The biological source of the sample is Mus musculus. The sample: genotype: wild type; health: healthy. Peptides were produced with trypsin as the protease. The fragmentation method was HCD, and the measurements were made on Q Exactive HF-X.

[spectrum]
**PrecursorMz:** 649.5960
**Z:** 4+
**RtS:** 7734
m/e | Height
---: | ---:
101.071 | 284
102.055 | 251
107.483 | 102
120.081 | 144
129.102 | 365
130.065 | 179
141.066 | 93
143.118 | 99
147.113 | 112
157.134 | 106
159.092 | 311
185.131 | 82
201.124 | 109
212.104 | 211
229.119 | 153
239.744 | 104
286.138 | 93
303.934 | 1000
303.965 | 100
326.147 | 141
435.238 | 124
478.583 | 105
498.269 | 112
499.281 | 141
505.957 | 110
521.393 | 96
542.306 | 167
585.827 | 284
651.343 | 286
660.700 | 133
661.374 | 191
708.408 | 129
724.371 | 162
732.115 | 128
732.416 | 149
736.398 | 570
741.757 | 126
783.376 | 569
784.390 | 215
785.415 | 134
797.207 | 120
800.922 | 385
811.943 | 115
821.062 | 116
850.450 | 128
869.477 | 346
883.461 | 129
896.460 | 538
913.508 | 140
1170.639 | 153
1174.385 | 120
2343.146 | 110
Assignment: VIHDNFGIVEGLMTTVHAITATQK (prob. 0.90)
Precursor error: +0.9 ppm
Neutral mass: 2594.355 Da
Assigned peaks: 101.07 [imm. Q] | 102.06 [imm. E] | 120.08 [imm. F] | 129.10 [y1-H2O] | 147.11 [y1] | 286.14 [int. VEG] | 435.24 [y8(2+)] | 498.27 [b9(2+)] | 585.83 [y11(2+)] | 651.34 [y12(2+)] | 732.42 [y7] | 736.40 [y14(2+)] | 783.38 [b7] | 800.92 [y15(2+)] | 850.45 [y16(2+)] | 869.48 [y8] | 896.46 [b8] | 1170.64 [y11]